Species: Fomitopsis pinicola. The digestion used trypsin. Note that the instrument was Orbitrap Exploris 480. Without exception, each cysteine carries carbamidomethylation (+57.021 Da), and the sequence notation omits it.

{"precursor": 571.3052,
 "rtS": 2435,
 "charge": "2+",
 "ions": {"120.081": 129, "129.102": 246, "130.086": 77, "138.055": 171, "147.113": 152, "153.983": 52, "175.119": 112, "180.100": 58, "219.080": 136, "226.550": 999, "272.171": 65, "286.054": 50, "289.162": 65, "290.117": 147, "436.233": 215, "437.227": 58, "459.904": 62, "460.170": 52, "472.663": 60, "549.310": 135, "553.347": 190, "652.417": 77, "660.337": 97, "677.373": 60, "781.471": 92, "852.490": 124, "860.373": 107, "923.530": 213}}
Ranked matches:
1) AM[Oxidation]AAEVPALPR | near certain
Mods: oxidation on M2
Formula: C49H84N14O15S
Monoisotopic mass: 1140.5961 Da
Matched intensity: 27%
Source protein: G-protein beta subunit (DAEQUDRAFT_685327, A0A165T4Z8)
Position in protein: 41-51
Precursor neutral mass: 1140.596 Da
Explained peaks: y(1) at 175.119, b(2) at 219.080, y(2) at 272.171, b(3) at 290.117, y(5) at 553.347, y(6) at 652.417, y(8) at 852.490, y(9) at 923.530
Further peaks fit a co-eluting peptide: TGRETAEDATQIFGGR (3+, m/z 570.28): y(3) at 289.162, y(4) at 436.233, y(6) at 677.373, b(8) at 860.373